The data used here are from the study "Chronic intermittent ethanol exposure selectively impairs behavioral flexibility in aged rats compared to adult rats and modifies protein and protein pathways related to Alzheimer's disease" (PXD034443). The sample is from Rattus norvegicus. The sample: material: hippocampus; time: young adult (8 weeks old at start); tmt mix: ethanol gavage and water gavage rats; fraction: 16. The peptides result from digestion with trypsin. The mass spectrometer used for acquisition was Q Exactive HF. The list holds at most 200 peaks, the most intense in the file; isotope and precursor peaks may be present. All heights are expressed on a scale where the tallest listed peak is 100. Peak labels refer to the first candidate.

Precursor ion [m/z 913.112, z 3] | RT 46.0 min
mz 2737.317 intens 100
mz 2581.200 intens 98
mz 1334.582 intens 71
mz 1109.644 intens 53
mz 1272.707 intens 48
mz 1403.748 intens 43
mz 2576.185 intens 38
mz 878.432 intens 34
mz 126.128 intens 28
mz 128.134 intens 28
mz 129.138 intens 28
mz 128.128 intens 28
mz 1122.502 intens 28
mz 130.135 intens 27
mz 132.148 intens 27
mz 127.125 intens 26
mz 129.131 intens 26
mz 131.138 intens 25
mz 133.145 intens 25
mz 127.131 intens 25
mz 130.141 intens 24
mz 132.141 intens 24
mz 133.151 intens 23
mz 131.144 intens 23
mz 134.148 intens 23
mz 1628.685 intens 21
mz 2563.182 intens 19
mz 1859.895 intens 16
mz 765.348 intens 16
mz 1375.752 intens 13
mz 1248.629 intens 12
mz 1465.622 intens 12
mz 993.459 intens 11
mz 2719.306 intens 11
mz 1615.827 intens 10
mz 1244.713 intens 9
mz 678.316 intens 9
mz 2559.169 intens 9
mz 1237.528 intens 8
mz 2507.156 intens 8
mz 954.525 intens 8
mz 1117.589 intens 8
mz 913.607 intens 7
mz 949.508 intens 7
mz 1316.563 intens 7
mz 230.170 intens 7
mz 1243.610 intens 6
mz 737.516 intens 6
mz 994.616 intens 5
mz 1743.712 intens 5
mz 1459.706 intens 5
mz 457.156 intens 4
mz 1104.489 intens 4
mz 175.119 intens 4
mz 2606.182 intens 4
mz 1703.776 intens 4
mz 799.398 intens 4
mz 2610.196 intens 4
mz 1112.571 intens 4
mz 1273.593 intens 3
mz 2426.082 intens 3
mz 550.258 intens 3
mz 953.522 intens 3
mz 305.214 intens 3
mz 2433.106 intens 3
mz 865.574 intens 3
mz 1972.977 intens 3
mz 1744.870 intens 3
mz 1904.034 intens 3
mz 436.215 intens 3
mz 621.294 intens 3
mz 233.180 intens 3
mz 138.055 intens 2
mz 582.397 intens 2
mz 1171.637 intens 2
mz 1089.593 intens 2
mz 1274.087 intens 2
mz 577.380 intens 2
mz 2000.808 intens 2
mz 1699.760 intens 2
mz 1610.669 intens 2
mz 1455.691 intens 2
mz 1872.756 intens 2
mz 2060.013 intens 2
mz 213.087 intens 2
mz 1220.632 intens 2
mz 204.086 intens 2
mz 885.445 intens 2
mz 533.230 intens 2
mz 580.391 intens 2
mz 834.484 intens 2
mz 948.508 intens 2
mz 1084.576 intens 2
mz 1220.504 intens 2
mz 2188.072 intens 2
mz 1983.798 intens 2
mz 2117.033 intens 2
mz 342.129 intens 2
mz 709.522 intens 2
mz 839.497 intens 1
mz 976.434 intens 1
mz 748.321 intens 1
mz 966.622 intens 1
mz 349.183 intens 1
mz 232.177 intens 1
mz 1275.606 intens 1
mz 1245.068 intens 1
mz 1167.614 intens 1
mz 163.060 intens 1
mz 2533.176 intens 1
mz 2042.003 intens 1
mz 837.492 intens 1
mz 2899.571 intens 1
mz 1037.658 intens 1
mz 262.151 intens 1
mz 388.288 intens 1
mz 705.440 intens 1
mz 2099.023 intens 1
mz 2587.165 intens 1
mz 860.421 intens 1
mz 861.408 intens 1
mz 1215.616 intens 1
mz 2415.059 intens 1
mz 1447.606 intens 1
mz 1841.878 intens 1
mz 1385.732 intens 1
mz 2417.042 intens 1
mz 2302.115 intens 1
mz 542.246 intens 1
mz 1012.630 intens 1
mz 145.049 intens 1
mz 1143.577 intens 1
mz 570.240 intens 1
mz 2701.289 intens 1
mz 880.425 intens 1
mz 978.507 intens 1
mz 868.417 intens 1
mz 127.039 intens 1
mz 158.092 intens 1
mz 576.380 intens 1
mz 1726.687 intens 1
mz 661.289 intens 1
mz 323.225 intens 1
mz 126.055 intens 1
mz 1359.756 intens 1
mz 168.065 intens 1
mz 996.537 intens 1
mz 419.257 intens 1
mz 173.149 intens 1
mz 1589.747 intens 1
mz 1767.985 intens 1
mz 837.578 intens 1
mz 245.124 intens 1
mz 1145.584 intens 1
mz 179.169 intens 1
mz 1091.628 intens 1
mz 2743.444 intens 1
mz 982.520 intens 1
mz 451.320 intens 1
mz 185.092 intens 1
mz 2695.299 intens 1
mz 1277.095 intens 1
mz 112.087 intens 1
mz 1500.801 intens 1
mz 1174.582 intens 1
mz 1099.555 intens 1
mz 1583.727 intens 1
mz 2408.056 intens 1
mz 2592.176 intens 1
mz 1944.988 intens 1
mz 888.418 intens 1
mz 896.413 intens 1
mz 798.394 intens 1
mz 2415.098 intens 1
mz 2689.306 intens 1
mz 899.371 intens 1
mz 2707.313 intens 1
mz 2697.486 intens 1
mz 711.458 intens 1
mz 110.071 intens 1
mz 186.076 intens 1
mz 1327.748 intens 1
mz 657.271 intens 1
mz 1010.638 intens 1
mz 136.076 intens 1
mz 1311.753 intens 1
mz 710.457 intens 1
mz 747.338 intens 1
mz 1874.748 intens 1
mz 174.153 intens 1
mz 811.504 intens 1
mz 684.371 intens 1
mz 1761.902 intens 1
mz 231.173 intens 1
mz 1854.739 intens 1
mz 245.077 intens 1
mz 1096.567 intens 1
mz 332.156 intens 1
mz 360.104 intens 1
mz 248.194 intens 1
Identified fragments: 175.12 -> y(1)+ +R | 262.15 -> y(2)+ +S | 349.18 -> y(3)+ +S | 436.22 -> y(4)+ +S | 550.26 -> y(5)+ +N | 621.29 -> y(6)+ +A | 678.32 -> y(7)+ +G | 765.35 -> y(8)+ +S | 878.43 -> y(9)+ +L | 993.46 -> y(10)+ +D | 1122.50 -> y(11)+ +E | 1237.53 -> y(12)+ +D | 1334.58 -> y(13)+ +P | 1465.62 -> y(14)+ +M | 1628.69 -> y(15)+ +Y | 1743.71 -> y(16)+ +D | 1872.76 -> y(17)+ +E | 2000.81 -> y(18)+ +Q | 737.52 -> b(1)+ +[TMTpro]-K[TMTpro] | 865.57 -> b(2)+ +Q | 994.62 -> b(3)+ +E | 1109.64 -> b(4)+ +D | 1272.71 -> b(5)+ +Y | 1403.75 -> b(6)+ +M | 1500.80 -> b(7)+ +P | 1615.83 -> b(8)+ +D | 1744.87 -> b(9)+ +E | 1859.90 -> b(10)+ +D | 1972.98 -> b(11)+ +L | 2060.01 -> b(12)+ +S | 2117.03 -> b(13)+ +G | 2188.07 -> b(14)+ +A | 2302.12 -> b(15)+ +N | 158.09 -> y(1)-NH3+ | 245.12 -> y(2)-NH3+ | 332.16 -> y(3)-NH3+ | 533.23 -> y(5)-NH3+ | 661.29 -> y(7)-NH3+ | 747.34 -> y(8)-H2O+ | 748.32 -> y(8)-NH3+ | 860.42 -> y(9)-H2O+ | 861.41 -> y(9)-NH3+ | 976.43 -> y(10)-NH3+ | 1104.49 -> y(11)-H2O+ | 1220.50 -> y(12)-NH3+ | 1316.56 -> y(13)-H2O+ | 1447.61 -> y(14)-H2O+ | 1610.67 -> y(15)-H2O+ | 1726.69 -> y(16)-NH3+ | 1854.74 -> y(17)-H2O+ | 1983.80 -> y(18)-NH3+ | 1091.63 -> b(4)-H2O+ | 1385.73 -> b(6)-H2O+ | 1841.88 -> b(10)-H2O+ | 2042.00 -> b(12)-H2O+ | 2099.02 -> b(13)-H2O+ | 1273.59 -> b(18)-NH3++ | 709.52 -> a(1)+ | 837.58 -> a(2)+ | 966.62 -> a(3)+ | 1244.71 -> a(5)+ | 1375.75 -> a(6)+ | 1944.99 -> a(11)+ | 2737.32 -> p+ | 185.09 -> internal PD-CO | 213.09 -> internal PD | 245.08 -> internal ED | 342.13 -> internal PDE | 360.10 -> internal DED | 457.16 -> internal PDED | 570.24 -> internal PDEDL | 657.27 -> internal PDEDLS | 112.09 -> imm(R-NH3) | 136.08 -> imm(Y) | 305.21 -> cleaved tag | 126.13 -> reporter | 127.13 -> reporter | 127.13 -> reporter | 128.13 -> reporter | 128.13 -> reporter | 129.13 -> reporter | 129.14 -> reporter | 130.14 -> reporter | 130.14 -> reporter | 131.14 -> reporter | 131.14 -> reporter | 132.14 -> reporter | 132.15 -> reporter | 133.15 -> reporter | 133.15 -> reporter | 134.15 -> reporter | 1274.09 -> b(18)-NH3++ isotope
ID: [TMTpro]-K[TMTpro]QEDYMPDEDLSGANSSSR, 0.99
Formula: C101[13C]14H183N27[15N]4O43S | Explained intensity: 74% | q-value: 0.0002 | Taxon: Rattus norvegicus